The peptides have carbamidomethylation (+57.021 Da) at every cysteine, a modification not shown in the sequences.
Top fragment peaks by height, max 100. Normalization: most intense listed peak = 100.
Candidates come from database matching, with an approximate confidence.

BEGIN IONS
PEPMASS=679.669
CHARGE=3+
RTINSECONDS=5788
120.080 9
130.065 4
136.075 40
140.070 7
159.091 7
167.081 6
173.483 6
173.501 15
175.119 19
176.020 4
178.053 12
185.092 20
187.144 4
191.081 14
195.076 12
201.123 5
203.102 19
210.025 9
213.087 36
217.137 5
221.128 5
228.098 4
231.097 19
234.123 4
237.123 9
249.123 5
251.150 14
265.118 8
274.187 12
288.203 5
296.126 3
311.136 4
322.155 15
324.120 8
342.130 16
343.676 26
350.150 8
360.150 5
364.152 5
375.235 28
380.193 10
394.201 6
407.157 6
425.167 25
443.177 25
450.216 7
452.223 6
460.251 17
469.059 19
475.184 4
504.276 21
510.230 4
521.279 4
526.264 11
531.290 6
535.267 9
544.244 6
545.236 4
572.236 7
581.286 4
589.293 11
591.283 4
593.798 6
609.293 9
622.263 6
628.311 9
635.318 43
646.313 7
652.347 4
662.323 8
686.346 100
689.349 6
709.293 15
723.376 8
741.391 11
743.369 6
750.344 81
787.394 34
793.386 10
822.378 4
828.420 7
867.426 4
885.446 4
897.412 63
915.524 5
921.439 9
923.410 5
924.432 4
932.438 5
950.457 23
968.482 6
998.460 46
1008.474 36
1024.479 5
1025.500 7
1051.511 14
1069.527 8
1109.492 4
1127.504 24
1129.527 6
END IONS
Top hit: LHEFTISGTTYTPEGEVR
Confidence: high
Chemical formula: C90H137N23O31
Explained intensity: 30%
Cleavages seen: 14 of 17
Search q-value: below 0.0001
Measured neutral mass: 2035.985 Da
Order not fixed by the main ion series: L1-H2, F4-T5, G15-E16
Ions assigned:
175.12 y1
274.19 y2
460.25 y4
589.29 y5
686.35 y6
343.68 y6²⁺
787.39 y7
394.20 y7²⁺
950.46 y8
1051.51 y9
251.15 b2
380.19 b3
628.31 b5
741.39 b6
828.42 b7
885.45 b8
932.44 y8-H2O
723.38 b6-H2O
968.48 b9-H2O
1069.53 b10-H2O
535.27 b10-H2O²⁺
120.08 imm(F)
136.08 imm(Y)
Likely also present: ETETFDMESLR, 2+, precursor 679.30. Ions: b2 231.10, y2 288.20, y3 375.24, y4 504.28, y5 635.32, y6 750.34, y7 897.41, y8 998.46, y9 1127.50

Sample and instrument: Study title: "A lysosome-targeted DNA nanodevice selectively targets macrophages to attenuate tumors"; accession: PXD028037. Taxon: Mus musculus. The enzyme used for digestion was trypsin. MS2 spectra: HCD, acquired on Orbitrap Fusion Lumos.